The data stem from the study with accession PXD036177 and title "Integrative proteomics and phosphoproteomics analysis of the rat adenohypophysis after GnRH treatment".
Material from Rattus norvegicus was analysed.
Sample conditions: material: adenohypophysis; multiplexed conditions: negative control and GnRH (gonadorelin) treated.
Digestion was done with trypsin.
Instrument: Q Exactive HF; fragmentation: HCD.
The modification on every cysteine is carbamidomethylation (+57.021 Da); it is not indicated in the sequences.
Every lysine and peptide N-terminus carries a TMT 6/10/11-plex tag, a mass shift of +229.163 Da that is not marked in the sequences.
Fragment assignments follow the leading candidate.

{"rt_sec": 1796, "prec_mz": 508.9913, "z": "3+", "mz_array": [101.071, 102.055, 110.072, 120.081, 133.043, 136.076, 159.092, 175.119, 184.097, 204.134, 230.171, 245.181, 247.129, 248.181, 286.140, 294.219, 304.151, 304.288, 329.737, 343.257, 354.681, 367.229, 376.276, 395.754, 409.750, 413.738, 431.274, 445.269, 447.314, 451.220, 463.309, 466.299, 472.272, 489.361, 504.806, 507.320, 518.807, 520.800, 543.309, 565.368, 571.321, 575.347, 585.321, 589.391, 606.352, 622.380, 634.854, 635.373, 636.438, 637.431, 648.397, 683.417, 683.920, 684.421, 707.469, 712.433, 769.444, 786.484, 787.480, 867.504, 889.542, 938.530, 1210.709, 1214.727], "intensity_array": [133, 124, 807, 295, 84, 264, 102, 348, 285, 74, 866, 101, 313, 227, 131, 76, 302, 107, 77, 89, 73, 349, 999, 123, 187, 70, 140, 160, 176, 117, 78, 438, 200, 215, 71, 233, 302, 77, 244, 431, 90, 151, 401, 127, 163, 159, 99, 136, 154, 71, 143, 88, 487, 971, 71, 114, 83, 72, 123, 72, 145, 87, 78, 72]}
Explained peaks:
376.276 y1 +K
489.361 y2 +I
245.181 y2^2+
636.438 y3 +F
707.469 y4 +A
867.504 y5 +C
938.530 y6 +A
294.219 b1^2+ +K
329.737 b2^2+ +A
409.750 b3^2+ +C
889.542 b4 +A
445.269 b4^2+
518.807 b5^2+ +F
575.347 b6^2+ +I
120.081 F immonium
133.043 C(cam) immonium
230.171 tag ion
First choice: KACAFIK - 99%
PTMs: only the fixed ones
Calculated mass: 1523.9466 Da
Explained intensity: 30%
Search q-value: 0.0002
From protein: Dolichyl-diphosphooligosaccharide--protein glycosyltransferase subunit 2 (Rpn2, P25235)
Location: 70-76
Taxon: Rattus norvegicus
Order not shown by the fragments: none